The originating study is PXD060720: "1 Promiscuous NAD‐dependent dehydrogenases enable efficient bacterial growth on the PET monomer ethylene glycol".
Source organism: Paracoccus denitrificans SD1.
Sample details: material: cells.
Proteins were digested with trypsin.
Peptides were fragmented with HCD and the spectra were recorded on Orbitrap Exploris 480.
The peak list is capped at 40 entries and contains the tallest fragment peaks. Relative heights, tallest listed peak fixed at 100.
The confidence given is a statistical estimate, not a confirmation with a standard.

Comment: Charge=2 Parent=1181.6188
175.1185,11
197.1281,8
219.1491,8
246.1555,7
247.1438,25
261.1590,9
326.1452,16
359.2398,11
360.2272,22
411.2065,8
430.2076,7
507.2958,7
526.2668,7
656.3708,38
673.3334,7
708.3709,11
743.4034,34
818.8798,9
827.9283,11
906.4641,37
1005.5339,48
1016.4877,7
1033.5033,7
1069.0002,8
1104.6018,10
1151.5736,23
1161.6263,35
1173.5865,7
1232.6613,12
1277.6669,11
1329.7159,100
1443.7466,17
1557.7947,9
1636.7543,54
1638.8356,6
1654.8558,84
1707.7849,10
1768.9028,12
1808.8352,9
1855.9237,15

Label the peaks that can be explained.
175.1185 = y1 +R; 246.1555 = y2 +A; 359.2398 = y3 +I; 656.3708 = y6 +PAE; 743.4034 = y7 +S; 906.4641 = y8 +Y; 1005.5339 = y9 +V; 1104.6018 = y10 +V; 1161.6263 = y11 +G; 1232.6613 = y12 +A; 1329.7159 = y13 +P; 1443.7466 = y14 +N; 1557.7947 = y15 +N; 1654.8558 = y16 +P; 827.9283 = y16 2+; 1768.9028 = y17 +N; 1855.9237 = y18 +S; 247.1438 = b2 +VF; 360.2272 = b3 +L; 507.2958 = b4 +F; 708.3709 = b6 +SN; 1033.5033 = b9 +PNN; 1016.4877 = b9-NH3; 219.1491 = a2; 261.1590 = FL internal; 326.1452 = NPN internal

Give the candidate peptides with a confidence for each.
VFLFSNPNNPAGVVYSPAEIAR
Estimated confidence: fairly confident
Apparently also in the isolation window: AGVPVMTAPEGSDPASLAFDAMTK [z=2] - 1151.5736 = y11; 1636.7543 = y16; 1707.7849 = y17; 1808.8352 = y18